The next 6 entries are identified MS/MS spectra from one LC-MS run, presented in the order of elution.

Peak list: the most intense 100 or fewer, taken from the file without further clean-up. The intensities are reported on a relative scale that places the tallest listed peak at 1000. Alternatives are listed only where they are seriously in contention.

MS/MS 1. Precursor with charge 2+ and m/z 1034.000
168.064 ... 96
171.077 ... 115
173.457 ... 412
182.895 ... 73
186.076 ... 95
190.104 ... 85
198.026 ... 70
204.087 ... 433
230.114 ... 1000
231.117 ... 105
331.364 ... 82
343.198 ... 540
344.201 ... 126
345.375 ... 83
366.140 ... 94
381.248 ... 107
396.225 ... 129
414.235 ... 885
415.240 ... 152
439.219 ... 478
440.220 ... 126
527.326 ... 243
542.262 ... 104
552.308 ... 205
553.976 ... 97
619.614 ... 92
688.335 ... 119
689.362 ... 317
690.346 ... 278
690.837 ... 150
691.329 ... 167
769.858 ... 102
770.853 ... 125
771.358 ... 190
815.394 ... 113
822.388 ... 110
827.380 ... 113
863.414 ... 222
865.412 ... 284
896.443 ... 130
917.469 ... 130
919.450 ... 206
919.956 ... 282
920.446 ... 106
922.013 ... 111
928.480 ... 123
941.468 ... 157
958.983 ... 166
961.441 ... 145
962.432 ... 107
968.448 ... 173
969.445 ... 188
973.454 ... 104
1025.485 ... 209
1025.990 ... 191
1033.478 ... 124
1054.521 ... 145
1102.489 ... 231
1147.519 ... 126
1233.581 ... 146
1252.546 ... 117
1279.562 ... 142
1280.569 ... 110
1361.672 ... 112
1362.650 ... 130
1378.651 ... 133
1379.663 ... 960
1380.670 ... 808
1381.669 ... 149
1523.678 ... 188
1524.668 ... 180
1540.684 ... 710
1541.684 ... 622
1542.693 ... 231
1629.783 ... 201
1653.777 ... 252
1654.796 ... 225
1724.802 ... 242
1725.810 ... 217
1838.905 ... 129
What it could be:
#1 TQIAIC[+58.0055]PNNHEVHIYEK - 90%
Neutral mass: 2065.985 Da
Ions assigned: b2 at 230.114 | b2 isotope at 231.117 | b3 at 343.198 | b3 isotope at 344.201 | b4-H2O at 396.225 | b4 at 414.235 | b4 isotope at 415.240 | y3 at 439.219 | y3 isotope at 440.220 | b5 at 527.326 | y4 at 552.308 | b6 at 688.335 | y5 at 689.362 | y11^2 at 690.346 | y11^2 isotope at 690.837 | y11^2 2nd isotope at 691.329 | y12^2 at 770.853 | y12^2 isotope at 771.358 | y13^2 at 827.380 | b15^2 at 896.443 | y7 at 917.469 | y15^2 at 919.450 | y15^2 isotope at 919.956 | y15^2 2nd isotope at 920.446 | precursor-NH3^2 at 1025.485 | precursor-NH3^2 isotope at 1025.990 | y8 at 1054.521 | b11 at 1279.562 | b11 isotope at 1280.569 | y11-H2O at 1361.672 | y11-NH3 at 1362.650 | b12 at 1378.651 | y11 at 1379.663 | y11 isotope at 1380.670 | y11 2nd isotope at 1381.669 | y12-NH3 at 1523.678 | y12-NH3 isotope at 1524.668 | y12 at 1540.684 | y12 isotope at 1541.684 | y12 2nd isotope at 1542.693 | y13 at 1653.777 | y13 isotope at 1654.796 | y14 at 1724.802 | y14 isotope at 1725.810

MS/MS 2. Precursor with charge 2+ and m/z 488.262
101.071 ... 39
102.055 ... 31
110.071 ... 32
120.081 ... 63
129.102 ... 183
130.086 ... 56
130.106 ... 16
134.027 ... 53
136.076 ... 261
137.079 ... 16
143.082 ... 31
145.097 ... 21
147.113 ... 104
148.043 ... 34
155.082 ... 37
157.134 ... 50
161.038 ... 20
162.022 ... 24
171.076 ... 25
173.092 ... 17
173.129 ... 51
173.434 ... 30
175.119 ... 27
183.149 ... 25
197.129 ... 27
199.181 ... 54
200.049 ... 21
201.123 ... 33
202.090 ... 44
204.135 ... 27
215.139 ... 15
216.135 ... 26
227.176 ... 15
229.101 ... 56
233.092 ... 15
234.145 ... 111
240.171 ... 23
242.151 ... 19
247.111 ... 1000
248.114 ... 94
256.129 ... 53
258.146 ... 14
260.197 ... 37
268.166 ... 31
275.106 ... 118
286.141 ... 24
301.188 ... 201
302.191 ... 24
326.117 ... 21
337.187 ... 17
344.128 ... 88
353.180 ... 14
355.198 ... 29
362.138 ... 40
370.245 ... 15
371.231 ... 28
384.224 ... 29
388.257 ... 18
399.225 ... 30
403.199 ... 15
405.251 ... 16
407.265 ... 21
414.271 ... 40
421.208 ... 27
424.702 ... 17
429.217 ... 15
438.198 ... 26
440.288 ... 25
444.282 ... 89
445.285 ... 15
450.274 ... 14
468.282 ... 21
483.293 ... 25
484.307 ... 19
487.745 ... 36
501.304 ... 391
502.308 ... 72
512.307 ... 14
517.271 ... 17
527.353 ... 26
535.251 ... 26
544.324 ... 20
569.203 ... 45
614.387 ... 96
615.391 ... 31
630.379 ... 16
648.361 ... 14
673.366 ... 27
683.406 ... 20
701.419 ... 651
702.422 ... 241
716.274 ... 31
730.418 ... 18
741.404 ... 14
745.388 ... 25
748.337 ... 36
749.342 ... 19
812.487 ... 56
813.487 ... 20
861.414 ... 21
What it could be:
#1 C[+58.0055]ISIGPISK - 90%
Neutral mass: 974.509 Da
Ions assigned: y1-H2O at 129.102 | y1-NH3 at 130.086 | y1-H2O isotope at 130.106 | a1 at 134.027 | y1 at 147.113 | int. GP at 155.082 | int. IS-CO at 173.129 | int. IS at 201.123 | y2-H2O at 216.135 | y2 at 234.145 | y5-H2O^2 at 242.151 | a2 at 247.111 | a2 isotope at 248.114 | int. SIG at 258.146 | int. IGP at 268.166 | b2 at 275.106 | b3-H2O at 344.128 | int. SIGP at 355.198 | b3 at 362.138 | int. ISIG at 371.231 | y4 at 444.282 | y4 isotope at 445.285 | y5-H2O at 483.293 | y5 at 501.304 | y5 isotope at 502.308 | y6 at 614.387 | y6 isotope at 615.391 | y7-H2O at 683.406 | y7 at 701.419 | y7 isotope at 702.422

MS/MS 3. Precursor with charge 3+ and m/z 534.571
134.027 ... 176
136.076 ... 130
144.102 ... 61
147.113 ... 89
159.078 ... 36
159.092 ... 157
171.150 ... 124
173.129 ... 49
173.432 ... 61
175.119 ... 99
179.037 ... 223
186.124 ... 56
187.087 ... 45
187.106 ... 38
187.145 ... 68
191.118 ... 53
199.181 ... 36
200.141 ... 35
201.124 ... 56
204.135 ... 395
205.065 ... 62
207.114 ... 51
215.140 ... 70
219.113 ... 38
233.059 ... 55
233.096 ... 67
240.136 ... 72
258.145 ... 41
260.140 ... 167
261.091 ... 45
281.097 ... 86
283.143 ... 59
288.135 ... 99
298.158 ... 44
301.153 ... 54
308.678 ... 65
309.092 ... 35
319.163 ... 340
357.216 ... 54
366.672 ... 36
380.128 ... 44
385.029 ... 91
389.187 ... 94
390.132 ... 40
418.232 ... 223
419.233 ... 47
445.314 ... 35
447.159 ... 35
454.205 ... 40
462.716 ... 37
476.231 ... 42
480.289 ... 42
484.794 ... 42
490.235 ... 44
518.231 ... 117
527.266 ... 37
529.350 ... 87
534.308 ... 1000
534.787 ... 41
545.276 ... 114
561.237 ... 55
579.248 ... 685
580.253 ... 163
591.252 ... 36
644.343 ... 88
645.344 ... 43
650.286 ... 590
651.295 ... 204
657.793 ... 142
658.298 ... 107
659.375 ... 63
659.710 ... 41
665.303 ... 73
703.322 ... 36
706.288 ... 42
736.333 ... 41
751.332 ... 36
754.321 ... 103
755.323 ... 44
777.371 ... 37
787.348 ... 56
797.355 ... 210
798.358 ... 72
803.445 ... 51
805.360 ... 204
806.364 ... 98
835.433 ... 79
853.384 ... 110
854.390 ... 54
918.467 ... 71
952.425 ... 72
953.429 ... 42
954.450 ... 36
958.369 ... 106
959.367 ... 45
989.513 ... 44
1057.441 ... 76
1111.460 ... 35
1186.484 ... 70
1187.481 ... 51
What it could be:
#1 TWKEVC[+58.0055]FAC[+58.0055]VDGK - 90%
Neutral mass: 1600.691 Da
Ions assigned: y1 at 147.113 | imm(W) at 159.092 | y2-H2O at 186.124 | y2-NH3 at 187.106 | int. FA-CO at 191.118 | y2 at 204.135 | int. AC[+58.0055]-CO at 205.065 | int. FA at 219.113 | int. AC[+58.0055] at 233.059 | int. VC[+58.0055]-CO at 233.096 | int. KE-H2O at 240.136 | int. KE at 258.145 | a2 at 260.140 | int. VC[+58.0055] at 261.091 | int. C[+58.0055]F-CO at 281.097 | b2 at 288.135 | y3-H2O at 301.153 | int. C[+58.0055]F at 309.092 | y3 at 319.163 | int. KEV at 357.216 | int. C[+58.0055]FA at 380.128 | int. EVC[+58.0055] at 390.132 | y4 at 418.232 | y4 isotope at 419.233 | int. AC[+58.0055]VD at 447.159 | int. KEVC[+58.0055] at 518.231 | b4-H2O at 527.266 | b4 at 545.276 | y5-H2O at 561.237 | y5 at 579.248 | y5 isotope at 580.253 | b5 at 644.343 | b5 isotope at 645.344 | y6 at 650.286 | y6 isotope at 651.295 | y11^2 at 657.793 | y11^2 isotope at 658.298 | a6 at 777.371 | b6-H2O at 787.348 | y7 at 797.355 | y7 isotope at 798.358 | b6 at 805.360 | b6 isotope at 806.364 | b7 at 952.425 | b7 isotope at 953.429 | y8 at 958.369 | y8 isotope at 959.367 | y9 at 1057.441 | y10 at 1186.484 | y10 isotope at 1187.481
Probable second peptide in the scan: LTVYDWDR (2+, m/z 534.26): y1 at 175.119 | b2 at 215.140 | y3 at 476.231 | y4 at 591.252 | y5 at 754.321 | y6 at 853.384 | y7 at 954.450

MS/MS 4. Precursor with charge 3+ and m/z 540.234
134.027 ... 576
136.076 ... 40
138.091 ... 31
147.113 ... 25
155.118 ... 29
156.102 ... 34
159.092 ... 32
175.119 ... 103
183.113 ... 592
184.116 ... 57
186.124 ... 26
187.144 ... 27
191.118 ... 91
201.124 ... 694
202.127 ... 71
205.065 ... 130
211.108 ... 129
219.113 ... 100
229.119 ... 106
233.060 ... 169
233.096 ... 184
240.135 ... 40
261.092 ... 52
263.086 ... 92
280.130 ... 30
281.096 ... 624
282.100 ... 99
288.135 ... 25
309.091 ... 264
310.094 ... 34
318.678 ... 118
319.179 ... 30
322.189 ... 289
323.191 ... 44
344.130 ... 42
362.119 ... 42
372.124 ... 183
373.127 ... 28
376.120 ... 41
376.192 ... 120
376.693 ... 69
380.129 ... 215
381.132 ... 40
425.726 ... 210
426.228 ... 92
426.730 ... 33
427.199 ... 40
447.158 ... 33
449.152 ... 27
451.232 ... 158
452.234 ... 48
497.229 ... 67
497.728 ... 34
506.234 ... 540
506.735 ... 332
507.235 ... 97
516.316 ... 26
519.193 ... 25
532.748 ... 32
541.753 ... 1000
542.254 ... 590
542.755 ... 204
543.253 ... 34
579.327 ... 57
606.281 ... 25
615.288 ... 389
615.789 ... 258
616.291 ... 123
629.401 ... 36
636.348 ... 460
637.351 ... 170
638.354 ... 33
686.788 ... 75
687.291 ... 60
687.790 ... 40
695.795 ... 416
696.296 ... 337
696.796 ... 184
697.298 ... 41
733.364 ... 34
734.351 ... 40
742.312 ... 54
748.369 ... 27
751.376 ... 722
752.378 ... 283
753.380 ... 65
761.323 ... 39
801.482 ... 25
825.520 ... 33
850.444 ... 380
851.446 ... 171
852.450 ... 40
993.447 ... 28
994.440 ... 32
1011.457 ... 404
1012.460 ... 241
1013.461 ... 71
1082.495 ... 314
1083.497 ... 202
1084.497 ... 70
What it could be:
#1 EVC[+58.0055]FAC[+58.0055]VDGKEFR - 90%
Neutral mass: 1617.680 Da
Ions assigned: y1 at 175.119 | int. GK at 186.124 | int. FA-CO at 191.118 | a2 at 201.124 | a2 isotope at 202.127 | int. AC[+58.0055]-CO at 205.065 | b2-H2O at 211.108 | int. FA at 219.113 | b2 at 229.119 | int. AC[+58.0055] at 233.060 | int. VC[+58.0055]-CO at 233.096 | int. VC[+58.0055] at 261.092 | int. C[+58.0055]F-CO at 281.096 | int. C[+58.0055]F-CO isotope at 282.100 | int. C[+58.0055]F at 309.091 | int. C[+58.0055]F isotope at 310.094 | y5^2 at 318.678 | y5^2 isotope at 319.179 | y2 at 322.189 | y2 isotope at 323.191 | b3-H2O at 372.124 | b3-H2O isotope at 373.127 | int. C[+58.0055]VD at 376.120 | y6^2 at 376.192 | y6^2 isotope at 376.693 | int. C[+58.0055]FA at 380.129 | int. C[+58.0055]FA isotope at 381.132 | y7^2 at 425.726 | y7^2 isotope at 426.228 | y7^2 2nd isotope at 426.730 | int. AC[+58.0055]VD at 447.158 | y3 at 451.232 | y3 isotope at 452.234 | y8-H2O^2 at 497.229 | y8-H2O^2 isotope at 497.728 | y8^2 at 506.234 | y8^2 isotope at 506.735 | y8^2 2nd isotope at 507.235 | b4-H2O at 519.193 | y9-H2O^2 at 532.748 | y4 at 579.327 | y10-H2O^2 at 606.281 | y10^2 at 615.288 | y10^2 isotope at 615.789 | y10^2 2nd isotope at 616.291 | y5 at 636.348 | y5 isotope at 637.351 | y5 2nd isotope at 638.354 | y11-H2O^2 at 686.788 | y11-H2O^2 isotope at 687.291 | y11-H2O^2 2nd isotope at 687.790 | y11^2 at 695.795 | y11^2 isotope at 696.296 | y11^2 2nd isotope at 696.796 | y11^2 3rd isotope at 697.298 | y6-H2O at 733.364 | y6-NH3 at 734.351 | y6 at 751.376 | y6 isotope at 752.378 | y6 2nd isotope at 753.380 | y7 at 850.444 | y7 isotope at 851.446 | y7 2nd isotope at 852.450 | y8-H2O at 993.447 | y8-NH3 at 994.440 | y8 at 1011.457 | y8 isotope at 1012.460 | y8 2nd isotope at 1013.461 | y9 at 1082.495 | y9 isotope at 1083.497 | y9 2nd isotope at 1084.497

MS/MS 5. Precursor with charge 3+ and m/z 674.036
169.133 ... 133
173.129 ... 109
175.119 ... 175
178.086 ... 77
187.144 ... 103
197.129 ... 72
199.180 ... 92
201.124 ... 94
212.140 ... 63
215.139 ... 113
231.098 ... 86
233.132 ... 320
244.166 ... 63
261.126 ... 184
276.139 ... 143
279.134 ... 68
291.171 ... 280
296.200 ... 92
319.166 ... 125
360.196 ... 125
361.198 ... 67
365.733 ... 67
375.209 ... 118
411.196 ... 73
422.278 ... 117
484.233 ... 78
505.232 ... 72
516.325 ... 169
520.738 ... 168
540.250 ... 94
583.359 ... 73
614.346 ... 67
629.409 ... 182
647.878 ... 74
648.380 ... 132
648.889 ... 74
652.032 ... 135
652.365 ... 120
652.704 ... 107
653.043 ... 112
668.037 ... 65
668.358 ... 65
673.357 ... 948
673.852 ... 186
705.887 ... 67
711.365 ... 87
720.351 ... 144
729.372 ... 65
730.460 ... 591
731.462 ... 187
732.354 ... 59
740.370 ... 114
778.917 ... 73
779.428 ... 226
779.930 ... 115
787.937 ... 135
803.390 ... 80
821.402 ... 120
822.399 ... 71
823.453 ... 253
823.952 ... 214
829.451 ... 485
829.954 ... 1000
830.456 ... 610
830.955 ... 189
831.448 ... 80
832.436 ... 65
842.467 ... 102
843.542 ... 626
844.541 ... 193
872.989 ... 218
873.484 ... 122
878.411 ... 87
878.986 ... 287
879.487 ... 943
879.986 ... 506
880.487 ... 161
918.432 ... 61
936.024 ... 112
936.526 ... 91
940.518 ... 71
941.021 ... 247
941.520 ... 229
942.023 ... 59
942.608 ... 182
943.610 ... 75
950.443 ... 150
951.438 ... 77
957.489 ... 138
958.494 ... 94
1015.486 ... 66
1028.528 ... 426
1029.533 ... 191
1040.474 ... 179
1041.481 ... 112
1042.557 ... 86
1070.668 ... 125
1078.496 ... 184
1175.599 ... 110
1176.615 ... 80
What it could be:
#1 M[+15.9949]KVAC[+58.0055]ITEQVLTLVNKR - 90%
Neutral mass: 2019.086 Da
Ions assigned: y1 at 175.119 | b2-CH4SO at 212.140 | b2 at 276.139 | y6^2 at 365.733 | b3 at 375.209 | b7^2 at 411.196 | y7^2 at 422.278 | y4 at 516.325 | y5 at 629.409 | precursor-CH4SO^3 at 652.704 | precursor-CH4SO^3 isotope at 653.043 | precursor-H2O^3 at 668.037 | precursor-NH3^3 at 668.358 | b6 at 720.351 | y6 at 730.460 | y6 isotope at 731.462 | y13-H2O^2 at 778.917 | y13-NH3^2 at 779.428 | y13-NH3^2 isotope at 779.930 | y13^2 at 787.937 | b7-H2O at 803.390 | b7 at 821.402 | b7 isotope at 822.399 | y14^2 at 823.453 | y14^2 isotope at 823.952 | y7 at 843.542 | y7 isotope at 844.541 | y15^2 at 872.989 | y15^2 isotope at 873.484 | y8 at 942.608 | y8 isotope at 943.610 | b8 at 950.443 | b8 isotope at 951.438 | y9 at 1070.668 | b9 at 1078.496

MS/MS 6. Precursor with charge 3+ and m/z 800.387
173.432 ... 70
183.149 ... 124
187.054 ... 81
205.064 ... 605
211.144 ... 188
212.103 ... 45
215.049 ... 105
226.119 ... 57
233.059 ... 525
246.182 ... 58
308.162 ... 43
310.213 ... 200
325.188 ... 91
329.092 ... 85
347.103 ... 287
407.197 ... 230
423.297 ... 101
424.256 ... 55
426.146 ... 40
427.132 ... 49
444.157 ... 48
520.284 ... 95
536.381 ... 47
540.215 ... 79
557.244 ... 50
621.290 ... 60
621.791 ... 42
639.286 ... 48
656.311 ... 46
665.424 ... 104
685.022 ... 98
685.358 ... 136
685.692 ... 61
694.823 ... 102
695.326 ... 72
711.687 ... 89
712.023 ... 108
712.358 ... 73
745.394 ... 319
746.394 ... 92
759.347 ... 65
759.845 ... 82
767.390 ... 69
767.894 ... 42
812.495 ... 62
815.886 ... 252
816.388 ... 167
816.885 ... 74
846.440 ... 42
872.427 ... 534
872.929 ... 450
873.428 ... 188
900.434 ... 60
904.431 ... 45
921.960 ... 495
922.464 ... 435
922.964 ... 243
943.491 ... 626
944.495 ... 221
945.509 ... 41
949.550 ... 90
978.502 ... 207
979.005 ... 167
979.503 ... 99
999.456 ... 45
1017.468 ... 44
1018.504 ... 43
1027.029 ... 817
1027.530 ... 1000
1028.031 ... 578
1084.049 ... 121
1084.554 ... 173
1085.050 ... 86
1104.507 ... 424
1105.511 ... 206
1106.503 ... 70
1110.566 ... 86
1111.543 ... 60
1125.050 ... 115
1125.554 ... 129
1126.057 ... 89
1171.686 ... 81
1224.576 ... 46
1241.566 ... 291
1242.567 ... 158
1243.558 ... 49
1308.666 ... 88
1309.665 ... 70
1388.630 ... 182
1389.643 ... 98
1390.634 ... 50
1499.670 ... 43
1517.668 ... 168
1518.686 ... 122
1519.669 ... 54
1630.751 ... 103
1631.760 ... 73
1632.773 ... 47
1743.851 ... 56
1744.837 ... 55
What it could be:
#1 C[+58.0055]ANPLVLLEFHC[+58.0055]PTPQIC[+58.0055]VK - 90%
Neutral mass: 2398.139 Da
Ions assigned: int. PL-CO at 183.149 | a2 at 205.064 | int. PL at 211.144 | int. NP at 212.103 | b2-H2O at 215.049 | int. PQ at 226.119 | b2 at 233.059 | y2 at 246.182 | int. PLV at 310.213 | int. NPL at 325.188 | b3-H2O at 329.092 | b3 at 347.103 | y3 at 407.197 | int. PLVL at 423.297 | int. NPLV at 424.256 | b4-H2O at 426.146 | b4-NH3 at 427.132 | b4 at 444.157 | y4 at 520.284 | int. PLVLL at 536.381 | b5-NH3 at 540.215 | b5 at 557.244 | y10^2 at 621.290 | y10^2 isotope at 621.791 | b6-NH3 at 639.286 | b6 at 656.311 | int. PLVLLE at 665.424 | y17^3 at 685.022 | y17^3 isotope at 685.358 | y17^3 2nd isotope at 685.692 | y11^2 at 694.823 | y11^2 isotope at 695.326 | y6 at 745.394 | y6 isotope at 746.394 | y12^2 at 759.347 | y12^2 isotope at 759.845 | y13^2 at 815.886 | y13^2 isotope at 816.388 | y13^2 2nd isotope at 816.885 | y7 at 846.440 | y14^2 at 872.427 | y14^2 isotope at 872.929 | y14^2 2nd isotope at 873.428 | y15^2 at 921.960 | y15^2 isotope at 922.464 | y15^2 2nd isotope at 922.964 | y8 at 943.491 | y8 isotope at 944.495 | y8 2nd isotope at 945.509 | y16^2 at 978.502 | y16^2 isotope at 979.005 | y16^2 2nd isotope at 979.503 | y17^2 at 1027.029 | y17^2 isotope at 1027.530 | y17^2 2nd isotope at 1028.031 | y18^2 at 1084.049 | y18^2 isotope at 1084.554 | y18^2 2nd isotope at 1085.050 | y9 at 1104.507 | y9 isotope at 1105.511 | y9 2nd isotope at 1106.503 | y19-H2O^2 at 1110.566 | y10 at 1241.566 | y10 isotope at 1242.567 | y10 2nd isotope at 1243.558 | y11 at 1388.630 | y11 isotope at 1389.643 | y11 2nd isotope at 1390.634 | y12-H2O at 1499.670 | y12 at 1517.668 | y12 isotope at 1518.686 | y12 2nd isotope at 1519.669 | y13 at 1630.751 | y13 isotope at 1631.760 | y13 2nd isotope at 1632.773 | y14 at 1743.851 | y14 isotope at 1744.837

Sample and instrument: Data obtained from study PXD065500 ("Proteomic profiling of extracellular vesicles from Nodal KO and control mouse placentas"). Organism of origin: Mus musculus. EVs from digested placenta isolated by size exclusion chromatography; proteins stacked in SDS-PAGE gel band, reduced, alkylated, trypsin digested; nanoLC EASY-Spray C18, 3 h gradient, Orbitrap Fusion, HCD. Sample conditions: material: placental extracellular vesicles; time: embryonic day 10.5; extract: size exclusion chromatography EVs, gel band. The digestion used trypsin. Acquired on Orbitrap Fusion.